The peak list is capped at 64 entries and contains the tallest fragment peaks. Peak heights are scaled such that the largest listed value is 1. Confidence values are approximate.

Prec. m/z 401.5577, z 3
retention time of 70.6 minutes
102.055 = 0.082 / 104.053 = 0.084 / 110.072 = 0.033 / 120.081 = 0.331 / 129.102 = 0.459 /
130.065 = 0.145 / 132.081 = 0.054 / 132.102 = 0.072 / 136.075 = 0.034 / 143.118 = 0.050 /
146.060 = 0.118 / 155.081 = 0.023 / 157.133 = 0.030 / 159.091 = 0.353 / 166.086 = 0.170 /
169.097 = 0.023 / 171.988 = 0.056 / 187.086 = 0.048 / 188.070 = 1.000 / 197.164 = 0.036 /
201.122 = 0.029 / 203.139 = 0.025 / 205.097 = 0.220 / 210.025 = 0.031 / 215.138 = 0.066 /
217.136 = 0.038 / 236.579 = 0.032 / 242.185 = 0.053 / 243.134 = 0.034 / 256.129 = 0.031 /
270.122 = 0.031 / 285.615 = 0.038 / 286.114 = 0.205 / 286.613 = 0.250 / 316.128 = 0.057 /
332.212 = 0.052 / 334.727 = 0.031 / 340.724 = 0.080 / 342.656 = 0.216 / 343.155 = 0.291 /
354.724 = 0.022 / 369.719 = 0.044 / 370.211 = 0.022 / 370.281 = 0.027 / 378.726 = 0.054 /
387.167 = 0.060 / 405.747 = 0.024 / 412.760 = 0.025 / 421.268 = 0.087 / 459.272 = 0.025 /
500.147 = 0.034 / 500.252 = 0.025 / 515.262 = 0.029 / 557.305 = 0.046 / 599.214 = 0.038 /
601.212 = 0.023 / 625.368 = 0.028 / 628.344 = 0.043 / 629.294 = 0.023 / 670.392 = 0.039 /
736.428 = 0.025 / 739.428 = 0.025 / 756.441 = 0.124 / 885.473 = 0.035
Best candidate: KLKPGTMIEW
Chance of being right: 0.90
Molecular formula: C56H91N13O14S
Theoretical neutral mass: 1201.6529 Da
Bond coverage: 4 of 9
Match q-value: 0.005
Protein match: Protein NipSnap homolog 1 (NIPSNAP1, Q9BPW8)
Taxon: Homo sapiens
Residues whose order the peaks leave open: K1-L2, P4-M7, I8-E9
Fragment matches: 102.055 -> imm E, 104.053 -> imm M, 159.091 -> imm W, 187.086 -> y1-H2O, 205.097 -> y1, 242.185 -> b2, 316.128 -> y2-H2O, 369.719 -> b7-H2O 2+, 370.211 -> b7-NH3 2+, 370.281 -> b3, 378.726 -> b7 2+, 756.441 -> b7

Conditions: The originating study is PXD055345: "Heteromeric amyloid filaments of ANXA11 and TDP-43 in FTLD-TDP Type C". In terms of species, the sample is from Homo sapiens. Sample details: material: prefrontal cortex, sarkosyl-insoluble filament extract; clinical group: FTLD-TDP type C; extract: sarkosyl-insoluble, chymotrypsin digest; fraction: 2. Digestion of the proteins employed chymotrypsin. How were the spectra acquired? On Q Exactive Plus, using HCD.